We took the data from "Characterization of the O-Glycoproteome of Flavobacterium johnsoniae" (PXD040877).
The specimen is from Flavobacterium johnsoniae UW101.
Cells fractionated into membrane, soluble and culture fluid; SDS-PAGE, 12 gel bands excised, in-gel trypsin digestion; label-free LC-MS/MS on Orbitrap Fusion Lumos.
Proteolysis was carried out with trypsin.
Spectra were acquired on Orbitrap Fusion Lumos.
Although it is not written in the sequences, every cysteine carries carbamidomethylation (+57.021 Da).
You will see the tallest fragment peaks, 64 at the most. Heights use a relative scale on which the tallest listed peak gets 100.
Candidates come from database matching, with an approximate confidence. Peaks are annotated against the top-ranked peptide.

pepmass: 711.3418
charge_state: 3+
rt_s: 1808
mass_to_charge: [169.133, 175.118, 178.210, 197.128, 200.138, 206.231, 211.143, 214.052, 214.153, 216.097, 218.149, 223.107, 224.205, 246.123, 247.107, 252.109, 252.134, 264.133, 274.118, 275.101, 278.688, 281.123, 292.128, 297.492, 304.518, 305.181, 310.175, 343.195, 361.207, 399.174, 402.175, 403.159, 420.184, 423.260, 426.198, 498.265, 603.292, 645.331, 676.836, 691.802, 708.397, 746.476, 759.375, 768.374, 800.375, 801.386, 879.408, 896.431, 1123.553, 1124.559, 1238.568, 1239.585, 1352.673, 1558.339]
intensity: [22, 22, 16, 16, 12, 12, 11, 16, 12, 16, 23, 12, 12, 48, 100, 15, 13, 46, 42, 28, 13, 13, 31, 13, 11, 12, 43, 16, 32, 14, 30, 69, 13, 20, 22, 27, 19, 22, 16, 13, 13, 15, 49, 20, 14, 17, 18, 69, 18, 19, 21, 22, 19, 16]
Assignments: y2 218.149; y3 361.207; y4 498.265; y5 645.331; y6 759.375; y7 896.431; y9 1123.553; y10 1238.568; y13(2+) 800.375; b2 292.128; b3 420.184; y2-18 200.138; y3-18 343.195; y7-17 879.408; y13-64(2+) 768.374; b2-18 274.118; b2-17 275.101; b3-18 402.175; b3-17 403.159; a2 264.133; int(HN) 252.109; int(HE(+14.02)) 281.123; int(HNF) 399.174; y9 iso1 1124.559
Top candidate: QYQITM(+15.99)LDNLHNFHE(+14.02)AK, 0.90
PTMs: oxidation on M6 and methylation on E15
Calculated monoisotopic mass: 2131.0157 Da
Intensity explained: 52%
Bonds covered: 11 of 16
Observed mass: 2131.004 Da
Residues the ladder does not order: Q1-Y2, T5-L7, N9-L10, A16-K17